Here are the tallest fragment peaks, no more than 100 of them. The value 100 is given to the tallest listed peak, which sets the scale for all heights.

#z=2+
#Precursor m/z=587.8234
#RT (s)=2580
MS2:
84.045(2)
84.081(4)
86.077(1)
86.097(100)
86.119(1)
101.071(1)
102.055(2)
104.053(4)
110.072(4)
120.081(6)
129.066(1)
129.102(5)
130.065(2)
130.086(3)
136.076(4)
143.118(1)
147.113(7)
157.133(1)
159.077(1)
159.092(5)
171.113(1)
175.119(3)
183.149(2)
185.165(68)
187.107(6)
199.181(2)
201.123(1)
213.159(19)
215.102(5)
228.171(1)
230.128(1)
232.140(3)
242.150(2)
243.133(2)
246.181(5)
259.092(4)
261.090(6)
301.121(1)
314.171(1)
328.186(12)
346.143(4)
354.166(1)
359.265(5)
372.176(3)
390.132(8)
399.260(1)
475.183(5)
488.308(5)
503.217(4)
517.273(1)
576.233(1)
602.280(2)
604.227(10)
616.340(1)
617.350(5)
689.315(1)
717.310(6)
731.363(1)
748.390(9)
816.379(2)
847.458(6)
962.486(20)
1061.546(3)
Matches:
1. IVDVMEELVK, 99%
Theoretical neutral mass: 1173.6315 Da
Precursor mass error: +0.6 ppm
Share of listed intensity explained: 83%
Bond coverage: 9 of 9
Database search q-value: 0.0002
Source protein: NADPH-dependent FMN reductase ArsH (arsH, A0A3Y7MQR7)
Observed mass: 1173.632 Da
Order not shown by the fragments: none
Peak labels:
- imm. E-H2O, 84.045
- imm. K-NH3, 84.081
- imm. L/I, 86.097
- imm. E, 102.055
- imm. M, 104.053
- y1-H2O, 129.102
- y1-NH3, 130.086
- y1, 147.113
- a2, 185.165
- internal VD-CO, 187.107
- b2, 213.159
- internal VD, 215.102
- y2-H2O, 228.171
- internal EL, 243.133
- y2, 246.181
- internal EE, 259.092
- internal ME, 261.090
- internal VDV, 314.171
- b3, 328.186
- internal DVM, 346.143
- internal EEL-H2O, 354.166
- y3, 359.265
- internal EEL, 372.176
- internal MEE, 390.132
- internal DVME, 475.183
- y4, 488.308
- internal MEEL, 503.217
- y5, 617.350
- y6-NH3, 731.363
- y6, 748.390
- b7, 816.379
- y7, 847.458
- y8, 962.486
- y9, 1061.546

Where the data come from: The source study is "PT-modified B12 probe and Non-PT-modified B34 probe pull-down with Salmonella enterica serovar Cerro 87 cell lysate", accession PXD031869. Organism: Salmonella enterica subsp. enterica serovar Cerro. The sample: strain: Cerro 87; material: cell lysate pull-down; medium: LB; treatment: PT-modified DNA probe B12 pull-down. Protease: trypsin. MS/MS acquired on Q Exactive.